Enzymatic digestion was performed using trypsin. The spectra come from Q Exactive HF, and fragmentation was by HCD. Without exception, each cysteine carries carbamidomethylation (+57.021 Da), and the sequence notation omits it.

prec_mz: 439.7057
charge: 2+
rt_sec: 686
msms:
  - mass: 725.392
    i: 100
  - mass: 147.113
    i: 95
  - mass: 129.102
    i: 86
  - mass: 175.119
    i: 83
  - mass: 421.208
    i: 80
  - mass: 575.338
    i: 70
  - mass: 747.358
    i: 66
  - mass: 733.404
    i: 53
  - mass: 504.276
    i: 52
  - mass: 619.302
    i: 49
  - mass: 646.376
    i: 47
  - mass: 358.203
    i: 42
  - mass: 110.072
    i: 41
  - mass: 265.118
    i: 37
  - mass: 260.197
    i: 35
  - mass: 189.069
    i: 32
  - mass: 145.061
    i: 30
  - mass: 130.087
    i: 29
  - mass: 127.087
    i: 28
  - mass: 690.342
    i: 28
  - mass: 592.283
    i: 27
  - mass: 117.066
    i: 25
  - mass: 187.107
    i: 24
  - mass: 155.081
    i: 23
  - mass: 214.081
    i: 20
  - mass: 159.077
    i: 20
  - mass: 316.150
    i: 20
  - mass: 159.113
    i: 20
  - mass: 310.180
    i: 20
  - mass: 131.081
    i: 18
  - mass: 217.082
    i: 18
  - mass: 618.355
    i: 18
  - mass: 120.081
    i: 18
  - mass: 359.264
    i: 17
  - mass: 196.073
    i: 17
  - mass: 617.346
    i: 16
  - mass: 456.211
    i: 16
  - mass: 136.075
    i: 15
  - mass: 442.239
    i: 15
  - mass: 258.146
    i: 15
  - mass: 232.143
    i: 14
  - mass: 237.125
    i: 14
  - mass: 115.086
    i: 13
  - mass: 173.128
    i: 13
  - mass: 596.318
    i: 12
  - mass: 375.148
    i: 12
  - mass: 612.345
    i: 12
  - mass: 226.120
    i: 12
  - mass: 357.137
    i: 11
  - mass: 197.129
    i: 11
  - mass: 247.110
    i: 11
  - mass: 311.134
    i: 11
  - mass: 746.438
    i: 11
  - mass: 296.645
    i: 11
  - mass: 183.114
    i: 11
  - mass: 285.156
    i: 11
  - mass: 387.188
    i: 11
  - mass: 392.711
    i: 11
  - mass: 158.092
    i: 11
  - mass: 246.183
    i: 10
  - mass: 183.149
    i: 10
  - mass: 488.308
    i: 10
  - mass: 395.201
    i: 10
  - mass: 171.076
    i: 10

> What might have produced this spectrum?
- MGASDIER 0.95

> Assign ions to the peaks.
y1 at 175.12; y7 at 747.36; y5 at 619.30; b2 at 189.07; y6 at 690.34; y1-NH3 at 158.09
Likely co-fragmented peptide: GSSASEVLK [z=2] - b2 at 145.06; y1 at 147.11; y2 at 260.20; y3 at 359.26; y4 at 488.31; y5 at 575.34; y6 at 646.38; y7 at 733.40